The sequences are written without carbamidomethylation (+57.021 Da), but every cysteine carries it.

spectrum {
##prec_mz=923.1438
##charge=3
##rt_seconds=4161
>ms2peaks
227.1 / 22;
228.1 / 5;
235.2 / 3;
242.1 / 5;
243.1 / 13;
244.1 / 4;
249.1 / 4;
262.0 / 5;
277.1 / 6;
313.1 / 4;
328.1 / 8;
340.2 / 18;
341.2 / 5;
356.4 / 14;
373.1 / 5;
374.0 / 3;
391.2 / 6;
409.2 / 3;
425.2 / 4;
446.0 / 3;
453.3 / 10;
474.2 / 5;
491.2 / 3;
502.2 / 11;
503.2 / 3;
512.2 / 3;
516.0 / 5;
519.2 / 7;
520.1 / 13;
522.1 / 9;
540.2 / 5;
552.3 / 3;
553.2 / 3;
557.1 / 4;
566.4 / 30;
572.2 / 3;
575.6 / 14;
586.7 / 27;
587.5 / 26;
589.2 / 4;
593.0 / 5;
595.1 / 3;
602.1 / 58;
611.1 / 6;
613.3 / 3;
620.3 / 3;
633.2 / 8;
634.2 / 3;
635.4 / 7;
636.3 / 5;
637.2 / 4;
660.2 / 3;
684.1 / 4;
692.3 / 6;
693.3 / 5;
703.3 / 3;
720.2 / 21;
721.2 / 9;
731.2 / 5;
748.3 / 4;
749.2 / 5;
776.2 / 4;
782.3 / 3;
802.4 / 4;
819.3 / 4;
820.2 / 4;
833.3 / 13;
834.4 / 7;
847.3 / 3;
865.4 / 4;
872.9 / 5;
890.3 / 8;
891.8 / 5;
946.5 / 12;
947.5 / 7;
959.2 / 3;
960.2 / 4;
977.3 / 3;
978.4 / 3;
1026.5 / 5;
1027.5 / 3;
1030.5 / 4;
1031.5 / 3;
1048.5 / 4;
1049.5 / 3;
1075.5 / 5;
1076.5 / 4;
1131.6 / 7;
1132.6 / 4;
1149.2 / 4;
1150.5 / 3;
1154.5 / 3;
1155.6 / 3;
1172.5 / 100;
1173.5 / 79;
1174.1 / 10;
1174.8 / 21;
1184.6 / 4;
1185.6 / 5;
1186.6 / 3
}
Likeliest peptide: AGNLYTQAASATAYLVPEILSIEEDK (high, 99%)
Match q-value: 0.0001
Protein: Oligopeptidase PepF (pepF, O31605)
Protein positions: 164-189
Taxon: Bacillus subtilis
Residues the ladder does not order: A1-N3, L4-Y5, T12-V16, D25-K26
Identified fragments: y2 = 262.0 | y4 = 520.1 | y5 = 633.2 | y6 = 720.2 | y7 = 833.3 | y8 = 946.5 | y9 = 1075.5 | y10 = 1172.5 | y10^2 = 586.7 | b3 = 243.1 | b5 = 519.2 | b6 = 620.3 | b7 = 748.3 | b8 = 819.3 | b9 = 890.3 | b10 = 977.3 | b11 = 1048.5 | y3-18 = 373.1 | y6-17 = 703.3 | y10-18 = 1154.5 | b7-17 = 731.2 | b11-18 = 1030.5 | a4 = 328.1 | b5-17 or y4-18 = 502.2 | b13-18^2 or b6-18 = 602.1 | y5+i = 634.2 | y6+i = 721.2 | y7+i = 834.4 | y8+i = 947.5 | b11+i = 1049.5 | y9+i = 1076.5 | y10+i = 1173.5

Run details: Taxonomy: Bacillus subtilis subsp. subtilis NCIB 3610 = ATCC 6051 = DSM 10. Experimental condition: strain: NCIB 3610; material: pellicle biofilm cells; time: 32 h. Digestion: trypsin. Fragmented by HCD. Expect fragment mass errors of up to 0.5 m/z.